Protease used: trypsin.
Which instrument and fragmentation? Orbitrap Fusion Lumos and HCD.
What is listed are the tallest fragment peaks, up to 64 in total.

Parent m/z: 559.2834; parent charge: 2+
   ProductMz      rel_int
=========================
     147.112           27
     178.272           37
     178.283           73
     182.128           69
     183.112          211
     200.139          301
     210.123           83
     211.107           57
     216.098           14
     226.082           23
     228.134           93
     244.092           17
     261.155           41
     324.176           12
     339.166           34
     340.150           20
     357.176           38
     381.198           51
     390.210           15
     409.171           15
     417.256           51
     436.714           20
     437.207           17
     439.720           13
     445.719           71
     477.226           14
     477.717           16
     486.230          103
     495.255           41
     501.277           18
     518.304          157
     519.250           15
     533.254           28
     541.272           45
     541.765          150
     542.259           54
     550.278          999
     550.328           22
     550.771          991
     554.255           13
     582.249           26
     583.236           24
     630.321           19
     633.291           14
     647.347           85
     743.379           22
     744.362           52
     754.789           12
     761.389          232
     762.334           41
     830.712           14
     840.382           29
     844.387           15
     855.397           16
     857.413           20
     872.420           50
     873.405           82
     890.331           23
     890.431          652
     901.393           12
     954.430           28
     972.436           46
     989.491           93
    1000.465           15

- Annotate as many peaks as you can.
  {"147.112": "y1", "200.139": "a2", "210.123": "b2-H2O", "211.107": "b2-NH3", "216.098": "int(EN-CO)", "226.082": "int(EN-H2O)", "228.134": "b2", "244.092": "int(EN)", "261.155": "y2", "324.176": "y5++", "339.166": "b3-H2O", "340.150": "b3-NH3", "357.176": "b3", "381.198": "y6++", "417.256": "y3", "436.714": "y7-H2O++", "437.207": "y7-NH3++", "445.719": "y7++", "477.226": "b8-H2O++", "477.717": "b8-NH3++", "486.230": "b8++", "495.255": "y8++", "501.277": "y4-NH3", "518.304": "y4", "550.278": "precursor-H2O++", "550.771": "precursor-NH3++", "582.249": "b5-H2O", "583.236": "b5-NH3", "630.321": "y5-NH3", "647.347": "y5", "743.379": "y6-H2O", "744.362": "y6-NH3", "761.389": "y6", "840.382": "b7-NH3", "857.413": "b7", "872.420": "y7-H2O", "873.405": "y7-NH3", "890.431": "y7", "954.430": "b8-NH3", "989.491": "y8"}

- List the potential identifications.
  QVENETRNK (prob. 99%)